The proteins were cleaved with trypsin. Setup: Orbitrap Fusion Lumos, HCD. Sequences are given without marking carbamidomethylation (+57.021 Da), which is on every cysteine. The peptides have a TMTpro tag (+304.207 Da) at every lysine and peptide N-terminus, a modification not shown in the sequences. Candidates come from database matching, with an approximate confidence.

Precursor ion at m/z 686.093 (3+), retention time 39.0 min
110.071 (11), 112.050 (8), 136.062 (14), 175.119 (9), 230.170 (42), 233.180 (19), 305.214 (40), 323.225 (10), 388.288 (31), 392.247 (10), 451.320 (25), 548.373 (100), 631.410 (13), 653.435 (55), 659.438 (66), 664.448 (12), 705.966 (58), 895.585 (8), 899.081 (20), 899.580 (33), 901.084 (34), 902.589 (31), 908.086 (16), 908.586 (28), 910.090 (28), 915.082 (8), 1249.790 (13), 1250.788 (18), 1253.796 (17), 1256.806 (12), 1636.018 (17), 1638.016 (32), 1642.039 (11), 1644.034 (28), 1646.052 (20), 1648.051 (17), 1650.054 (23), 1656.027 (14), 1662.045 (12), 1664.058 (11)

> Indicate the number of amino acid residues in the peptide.
A total of 7 residues.

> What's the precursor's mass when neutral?
Take the m/z, subtract 1.00728, multiply what remains by 3, and you get 2055.257 Da.

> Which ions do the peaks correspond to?
mz,ion
451.320,y1
548.373,y2
392.247,b1
895.585,b3
664.448,b4^2+
631.410,y3-H3PO4
705.966,b5-H3PO4^2+
653.435,parent-H3PO4^3+
305.214,intact tag

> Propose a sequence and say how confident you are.
SAKKT[+79.9663]PK
Match confidence: 99%
Runners-up: none close

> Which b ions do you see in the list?
b1, b3 and b4.

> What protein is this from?
Histone H1.4 (H1-4, P10412), residues 150 to 156 (other genes whose proteins hold it: 1).

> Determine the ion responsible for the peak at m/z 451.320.
m/z: 451.320 | Ion: y1 | Description: the last residue (K), charge 1+